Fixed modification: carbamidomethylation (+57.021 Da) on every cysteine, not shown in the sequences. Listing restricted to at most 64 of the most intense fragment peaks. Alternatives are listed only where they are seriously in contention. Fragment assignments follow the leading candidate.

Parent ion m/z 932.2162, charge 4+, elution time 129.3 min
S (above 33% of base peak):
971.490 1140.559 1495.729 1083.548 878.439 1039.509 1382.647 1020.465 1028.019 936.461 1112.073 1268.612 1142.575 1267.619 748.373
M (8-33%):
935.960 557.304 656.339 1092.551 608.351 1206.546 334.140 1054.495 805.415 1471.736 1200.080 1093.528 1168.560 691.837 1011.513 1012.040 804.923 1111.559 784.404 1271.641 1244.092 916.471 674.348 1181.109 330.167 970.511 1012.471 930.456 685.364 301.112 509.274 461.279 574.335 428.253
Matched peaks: y(5) (608.35), y(10) (1039.51), y(11) +T (1140.56), y(12) +Q (1268.61), y(13) +N (1382.65), y(13)^2 (691.84), y(14) +L (1495.73), y(14)^2 (748.37), y(15)^2 +L (804.92), y(16)^2 +F (878.44), y(17)^2 +D (935.96), y(18)^2 +A (971.49), y(19)^2 +L (1028.02), y(22)^2 +SEQ (1200.08), b(7) (674.35), b(9) +QQ (930.46), b(10) +Y (1093.53), y(20)-17^2 (1083.55), b(6)-18 (509.27), b(7)-18 (656.34), b(8)-18 (784.40), int ADF (334.14), int PIAFQ (557.30), int PIAFQQ (685.36), y(17)^2 M+1 (936.46)
Interpretation: GTSPIAFQQYFSSEQLADFLLNQTGSTADRYAAK (0.90)
PTMs: none
Calculated monoisotopic mass: 3724.8009 Da
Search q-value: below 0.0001
From protein: Protein DltD (dlt4, Q7BU39)
Position in protein: 139-172
Taxon: Streptococcus mutans

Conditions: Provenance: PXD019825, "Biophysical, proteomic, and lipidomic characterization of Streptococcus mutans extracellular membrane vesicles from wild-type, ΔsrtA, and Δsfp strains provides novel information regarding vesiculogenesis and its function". Source organism: Streptococcus mutans serotype C. Sample conditions: material: cytoplasmic membrane; medium: Terleckyj defined medium; genotype: srtA deletion. Enzyme used for proteolysis: trypsin. These spectra were measured on Q Exactive HF.